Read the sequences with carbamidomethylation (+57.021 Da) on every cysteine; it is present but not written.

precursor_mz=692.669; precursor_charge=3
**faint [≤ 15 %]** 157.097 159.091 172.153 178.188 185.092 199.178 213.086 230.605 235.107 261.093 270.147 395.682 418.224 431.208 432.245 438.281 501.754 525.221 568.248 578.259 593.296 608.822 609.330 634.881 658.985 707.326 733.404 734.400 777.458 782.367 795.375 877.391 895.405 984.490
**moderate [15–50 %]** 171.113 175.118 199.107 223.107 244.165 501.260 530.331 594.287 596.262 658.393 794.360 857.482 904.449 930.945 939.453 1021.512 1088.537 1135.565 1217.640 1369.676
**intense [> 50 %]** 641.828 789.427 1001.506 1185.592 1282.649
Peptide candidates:
1) TPAGGWHSPPSPDMQELLR | very high, 99%
Modified residues: none
Calculated monoisotopic mass: 2074.9895 Da
Share of listed intensity explained: 65%
Source protein: WD repeat-containing protein 81 (WDR81, Q562E7)
Protein's organism: Homo sapiens
Residues whose order the peaks leave open: G4-H7, E16-L18
Interpreted peaks: {"int SP-CO": 157.097, "immonium W": 159.091, "a2": 171.113, "y1": 175.118, "int SP": 185.092, "b2": 199.107, "int PD": 213.086, "b3": 270.147, "y8 2+": 501.260, "y4": 530.331, "y10 2+": 593.296, "y11 2+": 641.828, "y5": 658.393, "y18 3+": 658.985, "b7": 707.326, "y6": 789.427, "b8": 794.360, "y16-NH3 2+": 895.405, "y7": 904.449, "y17-NH3 2+": 930.945, "y17 2+": 939.453, "y8-NH3": 984.490, "y8": 1001.506, "y9": 1088.537, "y10": 1185.592, "y11": 1282.649, "y12": 1369.676}

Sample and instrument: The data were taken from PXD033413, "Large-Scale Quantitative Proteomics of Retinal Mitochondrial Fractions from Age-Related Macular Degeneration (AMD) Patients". The sample derives from Homo sapiens. Sample conditions: material: retinal pigment epithelium, organelle-enriched fraction; clinical group: no AMD (Minnesota Grading System stage 1). Digest: trypsin. The mass spectrometer used for acquisition was Orbitrap Fusion Lumos.